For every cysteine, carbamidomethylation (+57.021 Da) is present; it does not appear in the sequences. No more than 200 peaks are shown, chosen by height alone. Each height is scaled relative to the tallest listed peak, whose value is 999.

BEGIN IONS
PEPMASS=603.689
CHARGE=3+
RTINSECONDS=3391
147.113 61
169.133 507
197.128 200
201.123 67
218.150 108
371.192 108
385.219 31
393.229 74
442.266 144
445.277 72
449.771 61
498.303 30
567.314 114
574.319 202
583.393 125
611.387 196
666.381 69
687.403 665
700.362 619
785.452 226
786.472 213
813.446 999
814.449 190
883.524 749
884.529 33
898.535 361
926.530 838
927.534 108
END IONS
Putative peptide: ISN[Deamidated]IRDLLPVLEQVAK
Confidence in the match: 90%
Formula: C81H141N21O25; Calculated mass: 1808.0407 Da; Residues the ladder does not order: I1-S2, N3-D6, Q13-V14
What each peak is:
147.11 → y1
169.13 → int. PV-CO
197.13 → int. PV
201.12 → b2
218.15 → y2
371.19 → int. LEQ
385.22 → int. N[Deamidated]IR
442.27 → y8 2+
445.28 → y4
498.30 → int. IRDL
567.31 → int. PVLEQ
574.32 → y5
666.38 → int. PVLEQV
687.40 → y6
700.36 → b6
785.45 → a7
786.47 → y7
813.45 → b7
814.45 → b7 isotope
883.52 → y8
884.53 → y8 isotope
898.54 → a8
926.53 → b8
927.53 → b8 isotope

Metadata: Enzymatic digestion was performed using trypsin. Mass spectrometer used: Q Exactive HF.